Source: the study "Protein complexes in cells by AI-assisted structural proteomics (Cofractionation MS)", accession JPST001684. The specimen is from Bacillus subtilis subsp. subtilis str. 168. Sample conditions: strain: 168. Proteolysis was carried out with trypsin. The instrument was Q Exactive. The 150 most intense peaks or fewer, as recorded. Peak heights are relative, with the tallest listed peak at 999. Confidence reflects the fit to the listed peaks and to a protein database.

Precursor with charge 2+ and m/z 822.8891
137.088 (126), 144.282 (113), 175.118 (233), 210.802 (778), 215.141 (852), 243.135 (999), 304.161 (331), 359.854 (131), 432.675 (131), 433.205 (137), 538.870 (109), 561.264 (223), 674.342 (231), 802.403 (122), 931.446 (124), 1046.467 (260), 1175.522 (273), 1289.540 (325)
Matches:
1. LELNEDEQLQEER, probability 0.99
Modifications: none; Elemental formula: C67H109N19O29; Theoretical neutral mass: 1643.7639 Da; Matched intensity: 75%; Cleavages seen: 11 of 12; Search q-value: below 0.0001; Species: Bacillus subtilis; Measured neutral mass: 1643.764 Da
Ion assignments:
243.135 → b2+
215.141 → a2+
304.161 → y2+
1289.540 → y10+
1175.522 → y9+
1046.467 → y8+
175.118 → y1+
674.342 → y5+
561.264 → y4+
433.205 → y3+
931.446 → y7+
802.403 → y6+